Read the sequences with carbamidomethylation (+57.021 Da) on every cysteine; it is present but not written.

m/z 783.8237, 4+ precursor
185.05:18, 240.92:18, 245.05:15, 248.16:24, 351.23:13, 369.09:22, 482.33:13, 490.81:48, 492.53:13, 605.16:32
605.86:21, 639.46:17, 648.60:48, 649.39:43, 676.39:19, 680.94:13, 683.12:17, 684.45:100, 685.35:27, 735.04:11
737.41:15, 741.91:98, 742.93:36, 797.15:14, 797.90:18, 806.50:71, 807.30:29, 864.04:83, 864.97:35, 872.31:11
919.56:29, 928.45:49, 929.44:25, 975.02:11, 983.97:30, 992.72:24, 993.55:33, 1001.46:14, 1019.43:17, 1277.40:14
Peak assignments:
185.05 → y1
240.92 → y3^2+
248.16 → b2-H2O
351.23 → y2
490.81 → y7^2+
605.16 → y10^2+
639.46 → b10^2+
684.45 → y12^2+
737.41 → y5
741.91 → y13^2+
806.50 → y14^2+
864.04 → y15^2+
872.31 → b7-H2O
928.45 → y16^2+
992.72 → y17^2+
1001.46 → b8-H2O
1019.43 → b8 or b18^2+
1277.40 → b10
Candidates, best first:
- EK[Label:13C(6)15N(2)]EK[Label:13C(6)15N(2)]EDDEEEEDEDASGGDQDQEER[Label:13C(6)15N(4)]R[Label:13C(6)15N(4)] (very high, 99%)
Chemical formula: C94[13C]24H182N24[15N]12O62
Explained intensity: 56%
From protein: Double-strand-break repair protein rad21 homolog (RAD21, O60216)
Location: 530-555
Taxon: Homo sapiens

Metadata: The sample derives from Homo sapiens. Which instrument? Orbitrap Fusion. Low-resolution MS/MS; allow 0.5 m/z on fragment masses.